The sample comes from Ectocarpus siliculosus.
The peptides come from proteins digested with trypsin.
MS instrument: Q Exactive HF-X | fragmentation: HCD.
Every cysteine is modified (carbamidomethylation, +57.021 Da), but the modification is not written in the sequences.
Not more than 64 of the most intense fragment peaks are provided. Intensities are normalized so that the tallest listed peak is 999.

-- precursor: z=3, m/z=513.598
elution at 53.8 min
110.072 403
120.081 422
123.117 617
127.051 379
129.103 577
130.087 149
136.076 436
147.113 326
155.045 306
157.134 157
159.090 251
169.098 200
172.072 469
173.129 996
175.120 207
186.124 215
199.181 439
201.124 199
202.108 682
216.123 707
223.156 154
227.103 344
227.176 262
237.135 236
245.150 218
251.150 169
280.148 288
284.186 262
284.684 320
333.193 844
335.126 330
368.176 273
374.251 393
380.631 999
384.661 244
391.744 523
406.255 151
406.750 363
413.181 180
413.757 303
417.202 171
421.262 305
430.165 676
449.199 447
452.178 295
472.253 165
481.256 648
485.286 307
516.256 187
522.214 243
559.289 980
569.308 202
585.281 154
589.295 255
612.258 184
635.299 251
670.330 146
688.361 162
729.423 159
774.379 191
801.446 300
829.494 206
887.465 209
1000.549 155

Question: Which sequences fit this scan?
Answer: GNMVHILSQPEWK
Conf.: 99%

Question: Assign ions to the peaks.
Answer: y1 = 147.11, y2 = 333.19, y4 = 559.29, y4++ = 280.15, y6 = 774.38, y7 = 887.47, y8 = 1000.55, y9++ = 569.31, b2 = 172.07, y1-H2O = 129.10, y1-NH3 = 130.09, b2-NH3 = 155.05, b5-NH3 = 522.21, b6-NH3 = 635.30, int MVH = 368.18, int PEW = 413.18, immonium H = 110.07, immonium W = 159.09

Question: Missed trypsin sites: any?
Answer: No, none.

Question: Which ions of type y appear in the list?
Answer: y1, y2, y4, y6, y7, y8 and y9.

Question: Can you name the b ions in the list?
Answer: b2.

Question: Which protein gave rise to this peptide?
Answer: YbjN domain-containing protein (Esi_0133_0037, D7FJD8), residues 55 to 67.